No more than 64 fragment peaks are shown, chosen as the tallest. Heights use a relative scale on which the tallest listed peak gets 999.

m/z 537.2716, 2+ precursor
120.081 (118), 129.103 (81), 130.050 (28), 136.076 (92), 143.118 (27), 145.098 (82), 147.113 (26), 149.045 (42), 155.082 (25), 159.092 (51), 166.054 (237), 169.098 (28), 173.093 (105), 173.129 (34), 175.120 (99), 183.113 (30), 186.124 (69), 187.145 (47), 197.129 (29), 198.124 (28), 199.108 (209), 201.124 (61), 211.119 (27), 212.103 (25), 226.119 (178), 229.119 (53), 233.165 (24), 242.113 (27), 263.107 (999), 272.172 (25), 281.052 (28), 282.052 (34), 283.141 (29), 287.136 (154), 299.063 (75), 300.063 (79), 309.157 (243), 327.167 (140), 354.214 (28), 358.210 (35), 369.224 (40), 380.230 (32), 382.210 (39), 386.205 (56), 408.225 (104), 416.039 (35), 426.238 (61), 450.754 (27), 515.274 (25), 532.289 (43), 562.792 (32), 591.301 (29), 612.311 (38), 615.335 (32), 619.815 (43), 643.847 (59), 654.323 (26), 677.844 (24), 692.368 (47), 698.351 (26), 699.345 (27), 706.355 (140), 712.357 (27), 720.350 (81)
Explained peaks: 166.054 = y1 | 263.107 = y2 | 173.093 = b2 | 287.136 = b3 | 386.205 = b4 | 199.108 = y2-CH4SO | 155.082 = b2-H2O | 145.098 = a2 | 358.210 = a4 | 309.157 = internal-PQT-H2O | 327.167 = internal-PQT | 382.210 = internal-ANVP | 426.238 = internal-VPQT
Matches:
#1 TANVPQTVPM(ox) (99%)
Modified residues: oxidation on M10
Molecular formula: C45H76N12O16S
Calculated mass: 1072.5223 Da
Intensity explained: 49%
Bond coverage: 5 of 9
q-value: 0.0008
From protein: Transcriptional coactivator YAP1 (YAP1, P46937)
Position in protein: 77-86
Precursor neutral mass: 1072.529 Da
Specificity: one end was not made by the enzyme

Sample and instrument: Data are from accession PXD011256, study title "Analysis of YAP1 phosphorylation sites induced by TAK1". The sample derives from Homo sapiens. The proteins underwent trypsin digestion. Acquisition details: instrument LTQ Orbitrap Elite, fragmentation HCD.